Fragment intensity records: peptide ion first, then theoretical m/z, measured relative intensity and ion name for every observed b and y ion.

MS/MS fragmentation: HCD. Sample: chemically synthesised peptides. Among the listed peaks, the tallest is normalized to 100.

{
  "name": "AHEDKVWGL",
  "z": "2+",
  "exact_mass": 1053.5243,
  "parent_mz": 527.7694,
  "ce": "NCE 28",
  "mz": [189.123,209.103,338.146,375.203,433.711,453.173,462.222,474.271,492.251,581.268,602.366,680.336,717.393,846.436,866.416,923.437,983.495],
  "relInt": [14,100,17,20,31,6,16,2,98,12,4,24,13,48,7,3,1],
  "ann": ["y2","b2","b3","y3","b7^2+","b4","b8^2+","y4","y8^2+","b5","y5","b6","y6","y7","b7","b8","y8"]
}

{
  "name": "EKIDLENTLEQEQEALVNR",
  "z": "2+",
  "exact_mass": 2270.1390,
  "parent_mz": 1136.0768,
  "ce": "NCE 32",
  "mz": [175.119,258.145,289.162,371.229,388.230,486.256,501.314,572.352,599.340,701.394,728.383,829.453,842.425,943.473,958.495,1056.557,1071.556,1086.554,1185.600,1215.596,1313.658,1328.680,1429.728,1442.701,1543.771,1570.760,1672.814,1699.802,1785.898,1900.925],
  "relInt": [34,34,61,71,71,52,45,69,27,36,26,50,16,15,55,16,6,78,15,100,8,66,51,4,76,5,56,6,27,23],
  "ann": ["y1","b2","y2","b3","y3","b4","y4","y5","b5","y6","b6","y7","b7","b8","y8","b9","y18^2+","y9","b10","y10","b11","y11","y12","b12","y13","b13","y14","b14","y15","y16"]
}

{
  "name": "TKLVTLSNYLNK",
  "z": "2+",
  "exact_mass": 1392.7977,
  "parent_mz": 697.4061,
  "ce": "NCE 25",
  "mz": [147.113,230.150,261.156,343.234,374.240,442.302,537.303,543.350,646.882,651.346,656.434,738.378,743.466,851.462,857.509,952.510,1020.572,1051.578,1133.656,1164.662,1247.699],
  "relInt": [10,100,26,55,10,58,6,12,15,11,20,43,5,28,3,88,5,65,9,84,4],
  "ann": ["y1","b2","y2","b3","y3","b4","y4","b5","y11^2+","y5","b6","y6","b7","y7","b8","y8","b9","y9","b10","y10","b11"]
}

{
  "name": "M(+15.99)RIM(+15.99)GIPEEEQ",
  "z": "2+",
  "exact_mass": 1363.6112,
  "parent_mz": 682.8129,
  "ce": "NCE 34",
  "mz": [147.076,276.119,304.144,311.146,367.688,405.162,416.214,417.228,534.204,564.263,621.285,631.257,734.369,960.464,1089.507,1218.549],
  "relInt": [55,7,2,1,2,4,2,2,1,5,10,49,100,12,12,9],
  "ann": ["y1","y2","b2","b5^2+","b6^2+","y3","b7^2+","b3","y4","b4","b5","y5","b6","b8","b9","b10"]
}

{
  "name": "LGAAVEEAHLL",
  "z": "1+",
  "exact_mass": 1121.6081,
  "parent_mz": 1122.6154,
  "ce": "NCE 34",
  "mz": [171.113,242.150,245.186,313.187,382.245,412.255,453.282,541.298,582.325,670.341,711.367,741.378,810.436,878.437,881.473,991.521],
  "relInt": [13,33,8,46,80,22,23,13,12,25,11,35,3,100,3,33],
  "ann": ["b2","b3","y2","b4","y3","b5","y4","b6","y5","b7","y6","b8","y7","b9","y8","b10"]
}

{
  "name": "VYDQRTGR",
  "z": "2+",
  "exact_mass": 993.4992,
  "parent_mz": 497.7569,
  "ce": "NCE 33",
  "mz": [175.119,263.139,309.178,333.188,366.691,448.223,732.375,820.395,895.438],
  "relInt": [11,5,100,7,10,8,3,3,3],
  "ann": ["y1","b2","y5^2+","y3","y6^2+","y7^2+","y6","b7","y7"]
}

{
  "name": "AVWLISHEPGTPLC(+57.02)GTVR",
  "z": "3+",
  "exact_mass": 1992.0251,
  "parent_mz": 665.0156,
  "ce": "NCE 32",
  "mz": [171.113,175.119,274.187,296.647,357.192,375.235,401.716,432.257,452.239,470.276,583.360,592.287,596.311,662.327,705.371,705.843,762.385,802.424,809.906,818.927,860.430,903.472,911.967,936.494,960.493,961.501,1057.546,1090.568,1186.589,1191.616,1410.679],
  "relInt": [22,17,3,6,27,2,68,20,3,13,3,75,3,7,33,7,6,100,7,12,3,15,17,23,8,4,56,9,9,8,2],
  "ann": ["b2","y1","y2","y5^2+","b3","y3","y7^2+","y4","y8^2+","b4","b5","y5","b11^2+","y12^2+","y6","y13^2+","y14^2+","y7","b15^2+","y15^2+","b16^2+","y8","y16^2+","b8","y9","y17^2+","y10","b10","y11","b11","y13"]
}

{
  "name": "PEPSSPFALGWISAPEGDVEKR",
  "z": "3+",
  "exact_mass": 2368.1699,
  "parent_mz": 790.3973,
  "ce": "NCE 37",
  "mz": [175.119,227.103,303.214,324.155,411.187,416.712,432.257,465.238,498.219,500.757,531.325,544.273,595.272,646.352,703.373,722.365,742.341,813.378,832.416,926.462,929.469,936.486,983.483,1000.506,1087.538,1169.563,1200.622,1386.701,1443.723,1556.807,1627.844],
  "relInt": [27,42,35,4,3,1,5,28,14,3,42,2,3,4,40,1,8,17,20,8,100,1,20,25,78,4,25,7,17,5,2],
  "ann": ["y1","b2","y2","b3","b4","y7^2+","y3","y8^2+","b5","y9^2+","y4","y10^2+","b6","y5","y6","y13^2+","b7","b8","y7","b9","y8","y17^2+","b10","y9","y10","b11","y11","y12","y13","y14","y15"]
}

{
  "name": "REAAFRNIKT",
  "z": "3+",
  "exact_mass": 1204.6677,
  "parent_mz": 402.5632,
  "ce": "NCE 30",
  "mz": [120.066,248.160,286.151,357.188,366.201,423.222,428.225,479.764,543.812,575.294],
  "relInt": [41,4,4,9,22,100,10,38,77,3],
  "ann": ["y1","y2","b2","b3","b6^2+","b7^2+","b4","b8^2+","b9^2+","b5"]
}

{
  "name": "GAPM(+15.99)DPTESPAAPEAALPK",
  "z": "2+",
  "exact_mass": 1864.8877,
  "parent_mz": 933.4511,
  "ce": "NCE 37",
  "mz": [147.113,226.119,244.166,357.250,373.154,428.287,482.777,488.181,499.324,628.366,686.281,689.864,725.419,796.456,815.324,867.493,869.422,902.356,964.546,1051.578,1141.483,1180.621,1281.668,1378.721,1493.748],
  "relInt": [16,9,100,16,5,8,2,4,12,2,1,4,46,9,2,3,2,2,40,20,3,5,4,21,5],
  "ann": ["y1","b3","y2","y3","b4","y4","y10^2+","b5","y5","y6","b7","y14^2+","y7","y8","b8","y9","y17^2+","b9","y10","y11","b12","y12","y13","y14","y15"]
}

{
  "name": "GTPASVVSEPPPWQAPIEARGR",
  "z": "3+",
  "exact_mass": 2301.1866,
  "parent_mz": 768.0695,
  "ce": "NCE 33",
  "mz": [159.076,175.119,232.140,256.129,327.166,414.198,459.279,513.267,612.335,640.847,689.373,737.899,798.458,802.421,828.410,845.937,869.495,895.471,945.005,988.521,1072.566,1280.686,1474.791],
  "relInt": [3,5,2,12,4,2,5,2,2,9,22,100,3,4,2,27,2,36,13,23,5,2,2],
  "ann": ["b2","y1","y2","b3","b4","b5","y4","b6","b7","y11^2+","y12^2+","y13^2+","y7","y14^2+","b9","y15^2+","y8","y16^2+","y17^2+","y18^2+","y20^2+","y11","y13"]
}

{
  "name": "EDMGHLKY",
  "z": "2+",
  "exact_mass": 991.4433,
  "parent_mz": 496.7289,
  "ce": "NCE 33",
  "mz": [182.081,245.077,280.663,309.174,310.176,374.694,406.192,423.260,432.208,560.319,570.198,617.341,683.282,748.381,811.377,863.408],
  "relInt": [100,48,16,24,69,34,20,30,14,22,29,54,16,33,24,17],
  "ann": ["y1","b2","y4^2+","y5^2+","y2","y6^2+","b7^2+","y3","y7^2+","y4","b5","y5","b6","y6","b7","y7"]
}